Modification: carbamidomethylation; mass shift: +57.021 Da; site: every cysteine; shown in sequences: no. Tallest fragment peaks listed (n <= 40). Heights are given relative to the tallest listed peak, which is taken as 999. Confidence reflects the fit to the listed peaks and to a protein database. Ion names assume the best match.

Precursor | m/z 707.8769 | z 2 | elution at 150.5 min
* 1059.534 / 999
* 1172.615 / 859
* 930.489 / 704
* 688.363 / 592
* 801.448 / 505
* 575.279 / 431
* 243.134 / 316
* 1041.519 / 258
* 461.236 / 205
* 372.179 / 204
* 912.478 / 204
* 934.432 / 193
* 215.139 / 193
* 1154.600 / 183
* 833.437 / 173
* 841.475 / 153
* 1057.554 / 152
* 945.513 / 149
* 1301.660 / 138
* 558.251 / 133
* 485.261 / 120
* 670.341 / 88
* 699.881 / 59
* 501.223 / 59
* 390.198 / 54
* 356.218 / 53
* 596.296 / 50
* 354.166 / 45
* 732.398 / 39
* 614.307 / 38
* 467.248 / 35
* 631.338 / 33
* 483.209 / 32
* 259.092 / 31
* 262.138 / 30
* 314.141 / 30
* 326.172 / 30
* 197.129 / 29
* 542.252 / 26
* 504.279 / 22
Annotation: y2 +DK 262.138; y3 +Q 390.198; y4 +A 461.236; y5 +N 575.279; y6 +L 688.363; y7 +I 801.448; y8 +E 930.489; y9 +E 1059.534; y10 +I 1172.615; y11 +E 1301.660; b2 +IE 243.134; b3 +I 356.218; b4 +E 485.261; b5 +E 614.307; y5-17 558.251; y8-18 912.478; y9-18 1041.519; y10-18 1154.600; b4-18 467.248; b5-18 596.296; a2 215.139; int EE 259.092; int EIE-18 354.166; int EIE 372.179; int EIEE 501.223
Peptide matches:
* IEIEEILNAQDK, 99%
Modified residues: none | Calculated mass: 1413.7351 Da | Explained intensity: 84% | Backbone bonds with an ion: 10 of 11 | From protein: Calcium-binding protein TgpCaBP (TGRH88_074190, A0A7J6K452) | Protein positions: 193-204 | Organism: Toxoplasma gondii | Order taken from the database: D11-K12

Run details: Organisms in this study: Homo sapiens and Toxoplasma gondii RH. Experimental condition: strain: RH AP2XII-1 mAID / AP2XI-2 mAID; material: infected human foreskin fibroblast cells; genotype: AP2XII-1 and AP2XI-2 conditional double knockdown (auxin-inducible degron); treatment: indole-3-acetic acid (AP2 depletion); time: 48 h; medium: DMEM with 10% fetal bovine serum. Enzymatic digestion was performed using trypsin. Data acquired on Q Exactive HF.